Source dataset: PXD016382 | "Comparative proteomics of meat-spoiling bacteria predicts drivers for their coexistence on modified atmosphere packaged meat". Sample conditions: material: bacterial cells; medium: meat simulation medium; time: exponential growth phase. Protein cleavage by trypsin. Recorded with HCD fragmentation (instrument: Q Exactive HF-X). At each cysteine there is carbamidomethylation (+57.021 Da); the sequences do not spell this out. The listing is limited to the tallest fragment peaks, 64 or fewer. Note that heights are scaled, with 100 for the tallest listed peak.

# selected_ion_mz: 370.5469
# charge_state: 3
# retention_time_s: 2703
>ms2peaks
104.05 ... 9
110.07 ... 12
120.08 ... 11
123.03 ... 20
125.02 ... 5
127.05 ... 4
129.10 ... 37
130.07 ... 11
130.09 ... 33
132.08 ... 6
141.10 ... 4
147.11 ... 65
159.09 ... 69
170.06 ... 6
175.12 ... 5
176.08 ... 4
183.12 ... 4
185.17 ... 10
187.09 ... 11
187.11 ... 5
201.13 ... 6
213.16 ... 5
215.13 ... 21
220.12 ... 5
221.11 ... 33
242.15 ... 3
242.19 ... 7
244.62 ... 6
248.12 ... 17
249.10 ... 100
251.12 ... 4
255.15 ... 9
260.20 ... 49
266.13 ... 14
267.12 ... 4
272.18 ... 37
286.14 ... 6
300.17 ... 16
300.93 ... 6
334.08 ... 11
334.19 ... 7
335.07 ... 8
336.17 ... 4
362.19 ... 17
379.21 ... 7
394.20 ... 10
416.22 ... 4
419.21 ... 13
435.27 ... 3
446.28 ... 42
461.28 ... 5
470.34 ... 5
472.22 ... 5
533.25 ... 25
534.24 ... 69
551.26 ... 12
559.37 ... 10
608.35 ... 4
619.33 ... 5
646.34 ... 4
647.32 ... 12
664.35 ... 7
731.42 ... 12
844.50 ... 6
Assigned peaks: 110.07 immonium H, 129.10 y1-H2O, 130.09 y1-NH3, 147.11 y1, 159.09 immonium W, 215.13 y3-NH3++, 242.19 y2-H2O, 248.12 b2-H2O, 249.10 b2-NH3, 260.20 y2, 266.13 b2, 272.18 internal-LW-CO, 286.14 internal-IGD, 300.17 internal-LW, 362.19 b3-NH3, 379.21 b3, 419.21 b4-NH3, 446.28 y3, 472.22 internal-GDLW, 533.25 b5-H2O, 534.24 b5-NH3, 551.26 b5, 559.37 y4, 646.34 b6-H2O, 647.32 b6-NH3, 664.35 b6, 731.42 y6, 844.50 y7
Plausible peptides:
- QHIGDLWIK: 99%
Modified residues: none
Formula: C52H80N14O13
Monoisotopic mass: 1108.6029 Da
Explained intensity: 74%
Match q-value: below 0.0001
Residues the ladder does not order: Q1-H2, G4-D5